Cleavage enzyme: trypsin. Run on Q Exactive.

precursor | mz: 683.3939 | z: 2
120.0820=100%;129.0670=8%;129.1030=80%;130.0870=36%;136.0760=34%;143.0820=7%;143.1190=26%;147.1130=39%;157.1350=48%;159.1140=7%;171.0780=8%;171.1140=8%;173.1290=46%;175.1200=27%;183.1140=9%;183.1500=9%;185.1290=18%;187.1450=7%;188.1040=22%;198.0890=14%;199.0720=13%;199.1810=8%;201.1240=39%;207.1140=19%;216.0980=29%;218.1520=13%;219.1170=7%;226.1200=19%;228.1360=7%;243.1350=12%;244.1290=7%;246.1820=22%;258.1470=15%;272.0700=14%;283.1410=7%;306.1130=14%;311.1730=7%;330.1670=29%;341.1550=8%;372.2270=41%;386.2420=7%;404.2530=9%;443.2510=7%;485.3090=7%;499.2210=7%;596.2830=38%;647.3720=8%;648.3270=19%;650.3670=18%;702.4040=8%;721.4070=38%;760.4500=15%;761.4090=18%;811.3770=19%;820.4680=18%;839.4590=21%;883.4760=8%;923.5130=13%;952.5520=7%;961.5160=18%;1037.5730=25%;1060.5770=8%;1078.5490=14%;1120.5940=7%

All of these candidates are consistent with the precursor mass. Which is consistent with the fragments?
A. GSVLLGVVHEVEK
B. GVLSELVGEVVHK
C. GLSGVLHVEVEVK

C, peptide GLSGVLHVEVEVK. Matched b and y ions stand at 3 for A, 1 for B and 8 for C.

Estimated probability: 99%
Peaks accounted for: y(1)-H2O at 129.1030, y(1)-NH3 at 130.0870, a(2) at 143.1190, y(1) at 147.1130, b(2) at 171.1140, y(2) at 246.1820, b(3) at 258.1470, y(6) at 702.4040, y(7) at 839.4590, y(8) at 952.5520, b(11) at 1120.5940